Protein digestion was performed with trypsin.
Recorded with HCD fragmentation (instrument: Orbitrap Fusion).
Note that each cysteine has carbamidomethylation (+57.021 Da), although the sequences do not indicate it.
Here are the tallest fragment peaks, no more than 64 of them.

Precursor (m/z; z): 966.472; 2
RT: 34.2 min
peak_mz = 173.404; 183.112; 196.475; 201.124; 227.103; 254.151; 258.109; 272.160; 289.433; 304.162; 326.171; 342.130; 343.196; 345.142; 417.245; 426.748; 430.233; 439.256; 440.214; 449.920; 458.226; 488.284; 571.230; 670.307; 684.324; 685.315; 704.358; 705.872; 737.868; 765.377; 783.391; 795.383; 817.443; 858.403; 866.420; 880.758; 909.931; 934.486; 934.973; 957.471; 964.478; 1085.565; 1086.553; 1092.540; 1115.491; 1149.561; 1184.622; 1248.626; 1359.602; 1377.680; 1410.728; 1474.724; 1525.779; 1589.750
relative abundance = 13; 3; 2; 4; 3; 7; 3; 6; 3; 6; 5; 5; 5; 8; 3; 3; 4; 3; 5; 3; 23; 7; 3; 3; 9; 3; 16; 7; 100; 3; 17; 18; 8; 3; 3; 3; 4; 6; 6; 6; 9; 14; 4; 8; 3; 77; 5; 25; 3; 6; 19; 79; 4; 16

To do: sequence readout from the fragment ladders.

Since the precursor at m/z 966.472 has charge 2+, its neutral mass is 1930.929 Da.

Reading the y ions from the C-terminus, with water plus a proton (19.018) as the start:
y2 304.162: +285.144 = tentatively E + R, or V + W, order unknown
y3 417.245: +113.083 = L/I
y4 488.284: +71.039 = A
y6 704.358: +216.074 = tentatively D + T, or E + S, order unknown
y7 817.443: +113.085 = L/I
y8 964.478: +147.035 = M(+15.99)
y9 1092.540: +128.062 = Q
y10 1149.561: +57.021 = G
y11 1248.626: +99.065 = V
y12 1377.680: +129.054 = E
y13 1474.724: +97.044 = P
y14 1589.750: +115.026 = D
Delta (MH+ - last y): 342.19 = tentatively R + W, order unknown

b series (read from the N-terminus; start 1.007, a proton):
b2 201.124: +200.117 = tentatively L/I + S, or T + V, order unknown
b3 272.160: +71.036 = A
b4 343.196: +71.036 = A
b5 458.226: +115.030 = D
b7 684.324: +226.098 = tentatively E + P, order unknown
b8 783.391: +99.067 = V

These singly charged ions give only part of the sequence: <gap 200.117>AADPEVGQM[+15.9949]L<gap 216.074>AL<gap 285.144>. Mass does not tell L from I, so L stands for either.

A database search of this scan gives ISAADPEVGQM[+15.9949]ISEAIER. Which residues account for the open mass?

IS weighs 200.116, for the gap of 200.117.
SE weighs 216.075, for the gap of 216.074.
ER weighs 285.144, for the gap of 285.144.
Calculated mass 1930.931 Da; observed 1930.929 Da.

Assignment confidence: 0.99
Labelled peaks:
304.162 y2
417.245 y3
488.284 y4
704.358 y6
817.443 y7
964.478 y8
1092.540 y9
1149.561 y10
1248.626 y11
1377.680 y12
1474.724 y13
737.868 y13(2+)
1589.750 y14
795.383 y14(2+)
866.420 y16(2+)
909.931 y17(2+)
201.124 b2
272.160 b3
343.196 b4
458.226 b5
684.324 b7
783.391 b8
1085.565 y10-CH4SO
1184.622 y11-CH4SO
1410.728 y13-CH4SO
183.112 b2-H2O
254.151 b3-H2O
440.214 b5-H2O
765.377 b8-H2O
430.233 a5
957.471 prec-H2O(2+)
227.103 PE internal
258.109 AAD internal
326.171 PEV internal
342.130 DPE internal
345.142 SAAD internal